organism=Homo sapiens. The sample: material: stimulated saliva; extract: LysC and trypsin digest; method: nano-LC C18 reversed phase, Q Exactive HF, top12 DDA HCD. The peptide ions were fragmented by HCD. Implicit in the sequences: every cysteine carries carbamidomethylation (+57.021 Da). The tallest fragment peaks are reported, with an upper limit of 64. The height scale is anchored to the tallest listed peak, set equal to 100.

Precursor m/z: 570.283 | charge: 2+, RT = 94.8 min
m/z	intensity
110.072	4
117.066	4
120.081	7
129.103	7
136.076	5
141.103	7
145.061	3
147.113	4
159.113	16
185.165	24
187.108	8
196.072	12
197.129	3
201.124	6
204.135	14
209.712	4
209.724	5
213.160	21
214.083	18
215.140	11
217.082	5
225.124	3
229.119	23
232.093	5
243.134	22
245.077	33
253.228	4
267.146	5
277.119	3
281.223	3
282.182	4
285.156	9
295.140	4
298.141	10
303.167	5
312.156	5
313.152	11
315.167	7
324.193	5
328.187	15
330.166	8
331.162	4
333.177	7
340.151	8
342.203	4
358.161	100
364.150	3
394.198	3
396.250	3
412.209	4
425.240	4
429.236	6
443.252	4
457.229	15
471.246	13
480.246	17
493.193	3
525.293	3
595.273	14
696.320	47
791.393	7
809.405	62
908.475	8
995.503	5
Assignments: 117.066 is a(2); 120.081 is immonium F; 129.103 is y(1)-H2O; 145.061 is b(2); 147.113 is y(1); 187.108 is y(2)-NH3; 204.135 is y(2); 214.083 is b(3)-H2O; 232.093 is b(3); 298.141 is y(5)++; 303.167 is a(4); 312.156 is internal LTD-H2O; 313.152 is b(4)-H2O; 315.167 is y(3)-H2O; 330.166 is internal LTD; 331.162 is b(4); 333.177 is y(3); 340.151 is y(6)-NH3++; 364.150 is internal TDF; 429.236 is internal VLTD; 480.246 is y(4); 493.193 is internal TDFE; 595.273 is y(5); 696.320 is y(6); 791.393 is y(7)-H2O; 809.405 is y(7); 908.475 is y(8); 995.503 is y(9)
Peptide call: GSSVLTDFEGK
Estimated probability: 0.99
Molecular formula: C49H78N12O19
Monoisotopic mass: 1138.5506 Da
Matched intensity: 43%
Protein: Zinc finger protein 185 (ZNF185, O15231)
Position in protein: 467-477
Protein's organism: Homo sapiens
Measured neutral mass: 1138.551 Da